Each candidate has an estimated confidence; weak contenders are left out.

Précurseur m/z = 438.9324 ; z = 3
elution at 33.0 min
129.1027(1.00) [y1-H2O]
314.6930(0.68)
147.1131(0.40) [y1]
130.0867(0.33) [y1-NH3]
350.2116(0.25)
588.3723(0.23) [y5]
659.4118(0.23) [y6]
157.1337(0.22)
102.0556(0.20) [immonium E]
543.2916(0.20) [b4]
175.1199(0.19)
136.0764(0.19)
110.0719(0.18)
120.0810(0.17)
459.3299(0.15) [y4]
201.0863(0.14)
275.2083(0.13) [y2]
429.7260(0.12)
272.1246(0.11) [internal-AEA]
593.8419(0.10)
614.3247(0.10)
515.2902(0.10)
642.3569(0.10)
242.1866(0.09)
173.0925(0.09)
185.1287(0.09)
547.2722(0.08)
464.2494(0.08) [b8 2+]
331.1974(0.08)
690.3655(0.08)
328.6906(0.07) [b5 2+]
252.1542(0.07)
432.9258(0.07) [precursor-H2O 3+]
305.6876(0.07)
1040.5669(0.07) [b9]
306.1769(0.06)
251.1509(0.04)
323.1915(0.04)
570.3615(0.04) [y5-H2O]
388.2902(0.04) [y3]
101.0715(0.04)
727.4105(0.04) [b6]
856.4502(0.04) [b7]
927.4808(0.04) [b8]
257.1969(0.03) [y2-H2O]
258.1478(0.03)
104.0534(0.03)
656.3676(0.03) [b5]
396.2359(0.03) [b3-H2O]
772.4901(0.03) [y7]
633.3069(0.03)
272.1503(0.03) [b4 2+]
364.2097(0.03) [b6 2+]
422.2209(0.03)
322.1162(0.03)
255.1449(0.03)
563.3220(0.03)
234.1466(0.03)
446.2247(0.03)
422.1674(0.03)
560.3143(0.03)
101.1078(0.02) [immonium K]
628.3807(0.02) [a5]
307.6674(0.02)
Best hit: RKEELAEALKK
Conf.: 99%
Modifications: none; Theoretical neutral mass: 1313.7667 Da; Precursor mass error: +6.6 ppm; Backbone bonds with an ion: 7 of 10; Source protein: DNA replication licensing factor MCM4 (MCM4, P33991); Residues: 797-807; Order not shown by the fragments: R1-E4

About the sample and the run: The sample comes from Homo sapiens. Peptides were produced with trypsin as the protease. Ions fragmented via HCD.